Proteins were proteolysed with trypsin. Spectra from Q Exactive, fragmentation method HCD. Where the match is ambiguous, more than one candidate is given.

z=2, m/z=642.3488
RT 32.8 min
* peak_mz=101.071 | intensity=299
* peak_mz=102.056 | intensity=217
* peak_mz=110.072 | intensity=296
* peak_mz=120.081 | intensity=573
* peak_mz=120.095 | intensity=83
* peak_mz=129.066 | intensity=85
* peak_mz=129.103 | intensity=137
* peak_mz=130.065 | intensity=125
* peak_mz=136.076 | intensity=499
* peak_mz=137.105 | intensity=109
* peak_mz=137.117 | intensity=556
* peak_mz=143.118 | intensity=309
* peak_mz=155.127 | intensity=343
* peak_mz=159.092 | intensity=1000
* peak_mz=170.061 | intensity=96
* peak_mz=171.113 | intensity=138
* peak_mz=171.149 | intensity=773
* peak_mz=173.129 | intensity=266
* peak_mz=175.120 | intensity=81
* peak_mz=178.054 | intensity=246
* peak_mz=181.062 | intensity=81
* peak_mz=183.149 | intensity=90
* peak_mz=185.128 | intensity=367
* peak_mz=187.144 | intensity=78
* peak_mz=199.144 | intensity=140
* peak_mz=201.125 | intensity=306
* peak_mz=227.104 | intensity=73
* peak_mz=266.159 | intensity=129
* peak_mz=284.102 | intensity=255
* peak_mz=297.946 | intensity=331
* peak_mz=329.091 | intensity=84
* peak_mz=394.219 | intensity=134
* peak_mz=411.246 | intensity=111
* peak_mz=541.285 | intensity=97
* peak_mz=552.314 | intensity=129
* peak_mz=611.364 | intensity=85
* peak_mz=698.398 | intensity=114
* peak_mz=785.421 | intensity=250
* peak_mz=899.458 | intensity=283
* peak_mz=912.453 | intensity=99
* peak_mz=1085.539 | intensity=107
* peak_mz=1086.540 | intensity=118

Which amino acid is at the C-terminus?
K, lysine.

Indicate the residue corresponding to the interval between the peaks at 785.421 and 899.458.
The spacing comes out at 114.037. That corresponds to asparagine (N), residue mass 114.043.

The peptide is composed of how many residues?
11 residues long.

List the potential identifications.
VVWNSSTVQQK(+8)
Estimated probability: 99%

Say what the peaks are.
| m/z | ion |
|---|---|
| 159.092 | imm W |
| 171.149 | a2+ |
| 137.117 | y1-H2O+ |
| 155.127 | y1+ |
| 101.071 | imm Q |
| 899.458 | y8+ |
| 785.421 | y7+ |
| 199.144 | b2+ |
| 394.219 | y3-NH3+ |
| 266.159 | y2-NH3+ |
| 1086.540 | y9+ M+1 |
| 698.398 | y6+ |
| 411.246 | y3+ |
| 1085.539 | y9+ |
| 611.364 | y5+ |

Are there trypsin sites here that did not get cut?
Missed sites: 0.

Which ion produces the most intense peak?
The peak at m/z 159.092 is the ion imm W, which here means the immonium ion of tryptophan.

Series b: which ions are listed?
b2.